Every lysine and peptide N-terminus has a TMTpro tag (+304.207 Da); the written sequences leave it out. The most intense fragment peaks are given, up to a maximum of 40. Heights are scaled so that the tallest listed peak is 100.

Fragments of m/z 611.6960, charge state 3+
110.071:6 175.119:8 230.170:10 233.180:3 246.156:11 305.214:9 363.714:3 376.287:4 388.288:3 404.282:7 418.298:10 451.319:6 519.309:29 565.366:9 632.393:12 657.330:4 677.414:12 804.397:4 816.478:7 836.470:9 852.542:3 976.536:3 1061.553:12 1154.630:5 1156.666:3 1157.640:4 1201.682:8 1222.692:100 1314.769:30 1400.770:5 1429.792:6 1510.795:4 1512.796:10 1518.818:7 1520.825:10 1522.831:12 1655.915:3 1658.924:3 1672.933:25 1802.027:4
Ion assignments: 451.319 = y_1 +K; 677.414 = y_3 +PE; 1201.682 = y_8; 1314.769 = y_9 +L; 1429.792 = y_10 +D; 404.282 = b_1 +V; 519.309 = b_2 +D; 632.393 = b_3 +L; 816.478 = b_5 +PS; 1156.666 = b_8 +PSR; 376.287 = a_1; 305.214 = intact tag
Ranking:
1) VDLPSPSRPEK [99%]
Modified residues: only the fixed ones | Elemental formula: C69[13C]14H139N17[15N]4O24 | Precursor mass error: +0.5 ppm | Bond coverage: 6 of 10 | Peptide ends: one end was not made by the enzyme

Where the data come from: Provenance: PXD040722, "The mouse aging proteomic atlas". Material from Mus musculus was analysed. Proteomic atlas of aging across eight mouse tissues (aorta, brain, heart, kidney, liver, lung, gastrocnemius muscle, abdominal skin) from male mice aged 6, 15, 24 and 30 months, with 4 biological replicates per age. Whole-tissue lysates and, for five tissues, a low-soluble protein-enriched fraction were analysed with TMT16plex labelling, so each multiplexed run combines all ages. Sample conditions: strain: C57BL/6J; genotype: wild type; mixed in run: ages 6, 15, 24 and 30 months. Digest: trypsin. Data acquired on Orbitrap Fusion Lumos.